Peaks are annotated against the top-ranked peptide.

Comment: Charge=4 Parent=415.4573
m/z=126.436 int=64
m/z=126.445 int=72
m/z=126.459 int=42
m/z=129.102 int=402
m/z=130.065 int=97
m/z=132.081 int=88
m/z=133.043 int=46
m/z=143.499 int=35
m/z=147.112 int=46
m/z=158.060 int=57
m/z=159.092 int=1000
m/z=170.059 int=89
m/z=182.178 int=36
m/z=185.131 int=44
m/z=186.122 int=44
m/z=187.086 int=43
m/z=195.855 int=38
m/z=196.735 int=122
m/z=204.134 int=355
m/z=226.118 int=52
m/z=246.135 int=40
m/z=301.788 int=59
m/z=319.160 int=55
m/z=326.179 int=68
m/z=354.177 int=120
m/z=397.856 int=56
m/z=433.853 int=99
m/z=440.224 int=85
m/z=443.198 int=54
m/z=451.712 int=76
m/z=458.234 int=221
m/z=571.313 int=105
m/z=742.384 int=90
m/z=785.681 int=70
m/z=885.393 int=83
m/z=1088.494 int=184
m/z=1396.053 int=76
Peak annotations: 147.11 = y(1); 204.13 = y(2); 319.16 = y(3); 742.38 = y(7); 451.71 = y(8)²⁺; 1088.49 = y(9); 458.23 = b(5); 571.31 = b(6); 129.10 = y(1)-H2O; 186.12 = y(2)-H2O; 885.39 = y(8)-NH3; 443.20 = y(8)-NH3²⁺; 226.12 = b(2)-NH3; 354.18 = b(4)-NH3; 440.22 = b(5)-H2O; 133.04 = immonium C(cam); 159.09 = immonium W
Peptide: NKAGSIWC[Carbamidomethyl]GTHKDGK (99%)
Theoretical neutral mass: 1657.7995 Da
Mass error: +0.4 ppm
Intensity explained: 70%
Bond coverage: 7 of 14
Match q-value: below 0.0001
Species: Sordaria macrospora
Precursor neutral mass: 1657.800 Da
Residues the ladder does not order: N1-S5, G9-K12

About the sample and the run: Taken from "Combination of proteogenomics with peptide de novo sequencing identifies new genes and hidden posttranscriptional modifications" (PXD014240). The sample was obtained from Sordaria macrospora. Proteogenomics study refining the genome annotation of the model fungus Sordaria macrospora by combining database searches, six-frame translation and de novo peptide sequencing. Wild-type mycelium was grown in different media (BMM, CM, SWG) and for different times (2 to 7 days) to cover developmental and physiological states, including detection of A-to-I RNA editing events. Experimental condition: strain: R19027 (wild type); genotype: wild type; genome: PRJNA391581; material: mycelium; time: 7 days; medium: BMM liquid medium; method: trypsin digestion, pH 8. Peptides were produced with trypsin as the protease.